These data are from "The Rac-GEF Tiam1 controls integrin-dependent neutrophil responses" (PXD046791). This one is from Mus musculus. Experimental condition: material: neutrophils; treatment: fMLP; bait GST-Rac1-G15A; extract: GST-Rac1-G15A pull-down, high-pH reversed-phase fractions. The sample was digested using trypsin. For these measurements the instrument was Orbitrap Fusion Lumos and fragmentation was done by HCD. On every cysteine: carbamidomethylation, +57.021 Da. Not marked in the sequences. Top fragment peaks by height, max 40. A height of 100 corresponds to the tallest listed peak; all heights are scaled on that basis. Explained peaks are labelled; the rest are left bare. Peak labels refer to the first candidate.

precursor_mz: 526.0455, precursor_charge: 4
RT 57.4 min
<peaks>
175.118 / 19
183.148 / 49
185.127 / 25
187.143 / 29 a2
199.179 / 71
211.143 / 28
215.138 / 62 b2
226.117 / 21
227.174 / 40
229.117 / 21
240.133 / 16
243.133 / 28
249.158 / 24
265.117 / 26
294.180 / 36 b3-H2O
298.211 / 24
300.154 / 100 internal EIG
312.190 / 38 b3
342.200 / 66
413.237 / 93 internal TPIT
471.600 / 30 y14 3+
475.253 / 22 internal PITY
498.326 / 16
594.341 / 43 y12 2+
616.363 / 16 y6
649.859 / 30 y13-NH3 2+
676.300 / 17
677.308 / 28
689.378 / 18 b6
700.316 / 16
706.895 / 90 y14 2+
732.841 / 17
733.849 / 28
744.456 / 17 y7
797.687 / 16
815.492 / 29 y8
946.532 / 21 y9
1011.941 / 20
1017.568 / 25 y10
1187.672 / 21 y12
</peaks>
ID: LTPITYPQGLAMAKEIGAVK 0.90
Molecular formula: C96H161N23O27S; Precursor error: -5.9 ppm; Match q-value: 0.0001; From protein: Ras-related C3 botulinum toxin substrate 1 (Rac1, P63001); Location: 134-153; Taxon: Mus musculus; Order taken from the database: L1-T2, I4-Y6, P7-Q8, G9-L10, E15-K20